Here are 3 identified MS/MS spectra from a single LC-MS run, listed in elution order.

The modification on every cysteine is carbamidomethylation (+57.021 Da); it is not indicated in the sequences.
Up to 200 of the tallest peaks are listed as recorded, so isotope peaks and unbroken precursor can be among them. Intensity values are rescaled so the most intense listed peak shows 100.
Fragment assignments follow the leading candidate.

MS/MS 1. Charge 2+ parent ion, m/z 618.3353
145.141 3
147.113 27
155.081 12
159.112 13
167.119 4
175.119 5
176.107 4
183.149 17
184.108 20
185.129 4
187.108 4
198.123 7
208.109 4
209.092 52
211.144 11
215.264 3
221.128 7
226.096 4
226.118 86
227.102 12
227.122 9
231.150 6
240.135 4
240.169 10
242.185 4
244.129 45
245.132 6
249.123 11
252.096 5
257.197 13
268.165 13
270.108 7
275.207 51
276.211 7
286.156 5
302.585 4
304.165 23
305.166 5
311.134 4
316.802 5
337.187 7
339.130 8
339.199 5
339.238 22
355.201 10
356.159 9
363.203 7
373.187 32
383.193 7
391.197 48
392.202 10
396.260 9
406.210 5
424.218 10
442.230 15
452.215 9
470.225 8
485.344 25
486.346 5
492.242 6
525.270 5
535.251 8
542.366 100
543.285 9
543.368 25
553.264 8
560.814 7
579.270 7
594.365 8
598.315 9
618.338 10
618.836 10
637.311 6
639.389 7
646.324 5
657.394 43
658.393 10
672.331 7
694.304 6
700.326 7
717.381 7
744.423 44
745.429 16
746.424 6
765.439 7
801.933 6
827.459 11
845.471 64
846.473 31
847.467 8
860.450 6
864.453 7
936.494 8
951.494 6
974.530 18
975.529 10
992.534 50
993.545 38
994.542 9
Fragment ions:
- 147.113: y1 +K
- 275.207: y2 +K
- 485.344: y4 +PI
- 542.366: y5 +G
- 657.394: y6 +N[Deamidated]
- 744.423: y7 +S
- 845.471: y8 +T
- 992.534: y9 +F
- 560.814: y10(2+) +K
- 244.129: b2 +DK
- 391.197: b3 +F
- 492.242: b4 +T
- 579.270: b5 +S
- 694.304: b6 +N[Deamidated]
- 257.197: y2-H2O
- 827.459: y8-H2O
- 974.530: y9-H2O
- 226.118: b2-H2O
- 227.102: b2-NH3
- 373.187: b3-H2O
- 363.203: a3
- 618.338: precursor(2+)
- 155.081: GP internal
- 183.149: PI-CO internal
- 211.144: PI internal
- 221.128: FT-CO internal
- 242.185: IK internal
- 249.123: FT internal
- 268.165: GPI internal
- 270.108: N[Deamidated]GP internal
- 339.238: PIK internal
- 383.193: N[Deamidated]GPI internal
- 396.260: GPIK internal
- 227.122: b2-H2O isotope
- 245.132: b2 isotope
- 276.211: y2 isotope
- 392.202: b3 isotope
- 486.346: y4 isotope
- 543.368: y5 isotope
- 618.836: precursor(2+) isotope
- 658.393: y6 isotope
- 745.429: y7 isotope
- 846.473: y8 isotope
- 975.529: y9-H2O isotope
- 993.545: y9 isotope
- 994.542: y9 2nd isotope
Shortlist:
1) DKFTSN[Deamidated]GPIKK - confident
Monoisotopic mass: 1234.6558 Da
Mass error: +0.2 ppm
Bond coverage: 9 of 10
Precursor neutral mass: 1234.656 Da
Order not shown by the fragments: P8-I9

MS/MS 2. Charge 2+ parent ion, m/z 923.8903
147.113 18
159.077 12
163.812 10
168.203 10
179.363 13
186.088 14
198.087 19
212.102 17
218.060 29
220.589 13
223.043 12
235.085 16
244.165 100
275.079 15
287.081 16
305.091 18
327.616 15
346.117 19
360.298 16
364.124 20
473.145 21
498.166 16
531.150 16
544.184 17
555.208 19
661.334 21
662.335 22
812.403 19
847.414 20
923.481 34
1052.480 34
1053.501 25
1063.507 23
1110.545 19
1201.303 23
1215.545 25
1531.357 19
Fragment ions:
- 147.113: y1 +K
- 244.165: y2 +P
- 661.334: y6
- 1052.480: y9 +FED
- 1215.545: y10 +Y
- 159.077: b2 +GT
- 198.087: b3-H2O
- 473.145: b5-NH3
- 544.184: b6-NH3
- 287.081: CGS-H2O internal
- 305.091: CGS internal
- 346.117: CNA internal
- 555.208: YFED internal
Shortlist:
1) GTGCNAAYFEDCGSIPK - probable
Monoisotopic mass: 1845.7662 Da
Mass error: -0.1 ppm
Bond coverage: 6 of 16
Precursor neutral mass: 1845.766 Da
Order not shown by the fragments: G1-T2, G3-A7, F9-D11, C12-I15

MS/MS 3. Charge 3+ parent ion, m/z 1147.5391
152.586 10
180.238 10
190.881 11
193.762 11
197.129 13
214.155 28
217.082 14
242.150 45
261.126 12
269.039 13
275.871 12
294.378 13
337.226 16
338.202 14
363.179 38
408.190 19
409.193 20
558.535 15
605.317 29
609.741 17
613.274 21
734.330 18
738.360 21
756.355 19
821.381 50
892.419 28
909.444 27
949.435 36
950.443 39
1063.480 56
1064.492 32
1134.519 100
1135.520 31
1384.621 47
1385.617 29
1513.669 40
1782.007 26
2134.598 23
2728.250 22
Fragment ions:
- 363.179: y3 +MGR
- 605.317: y5 +IE
- 821.381: y7 +SE
- 892.419: y8 +A
- 949.435: y9 +G
- 1063.480: y10 +N
- 1134.519: y11 +A
- 1384.621: y13 +SY
- 1513.669: y14 +E
- 242.150: b2 +QI
- 337.226: b3-H2O
- 338.202: b3-NH3
- 738.360: b13-NH3(2+)
- 214.155: a2
- 217.082: DT internal
- 950.443: y9 isotope
- 1064.492: y10 isotope
- 1135.520: y11 isotope
- 1385.617: y13 isotope
Shortlist:
1) QILQTAWDHGIQTFDTAESYANGASEIEMGR at M+1 - probable
Monoisotopic mass: 3438.5786 Da
Bond coverage: 10 of 30
Precursor neutral mass: 3439.595 Da (M+1 peak)
Order not shown by the fragments: Q1-I2, L3-A17, S19-Y20, S25-E26, I27-E28, M29-R31

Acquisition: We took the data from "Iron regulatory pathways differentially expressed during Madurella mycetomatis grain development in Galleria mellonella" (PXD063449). Sample organism: Madurella mycetomatis. Sample details: strain: MM55; material: mycelia; treatment: iron limitation; time: 7 days; medium: iron-deplete yeast nitrogen base with glucose and glutamine, pH 6.5; extract: SDS lysate, FASP tryptic digest. Digestion protease: trypsin. The spectra come from Q Exactive, and fragmentation was by HCD.